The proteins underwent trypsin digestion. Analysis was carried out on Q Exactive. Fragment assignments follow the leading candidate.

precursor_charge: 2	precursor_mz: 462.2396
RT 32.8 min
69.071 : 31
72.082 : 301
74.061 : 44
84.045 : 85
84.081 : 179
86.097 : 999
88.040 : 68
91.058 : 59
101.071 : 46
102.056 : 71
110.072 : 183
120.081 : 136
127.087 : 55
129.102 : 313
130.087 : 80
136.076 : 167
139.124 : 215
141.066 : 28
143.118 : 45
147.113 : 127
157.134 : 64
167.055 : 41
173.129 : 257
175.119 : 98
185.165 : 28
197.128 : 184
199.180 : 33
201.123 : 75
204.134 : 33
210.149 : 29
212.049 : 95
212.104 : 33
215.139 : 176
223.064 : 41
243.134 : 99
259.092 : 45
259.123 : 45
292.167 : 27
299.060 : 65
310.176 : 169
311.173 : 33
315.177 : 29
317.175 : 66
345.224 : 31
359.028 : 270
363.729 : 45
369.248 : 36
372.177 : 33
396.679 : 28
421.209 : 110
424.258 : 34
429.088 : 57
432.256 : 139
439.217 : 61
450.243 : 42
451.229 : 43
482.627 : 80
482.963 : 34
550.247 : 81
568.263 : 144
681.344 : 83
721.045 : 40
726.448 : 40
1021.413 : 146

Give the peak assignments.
{"y1": 147.113, "y2": 310.176, "y3": 439.217, "y4": 568.263, "y5": 681.344, "b2": 243.134, "y1-H2O": 129.102, "y1-NH3": 130.087, "y2-H2O": 292.167, "y3-H2O": 421.209, "y4-H2O": 550.247, "a1": 102.056, "a2": 215.139, "int LEE": 372.177, "imm(E-H2O)": 84.045, "imm(K-NH3)": 84.081, "imm(L/I)": 86.097, "imm(Y)": 136.076}

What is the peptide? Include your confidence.
ELLEEYK
Certainty: very strong
Lower-ranked matches: nothing close

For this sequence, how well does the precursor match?
m/z calculated: 462.2397. Resulting error: -0.1 ppm.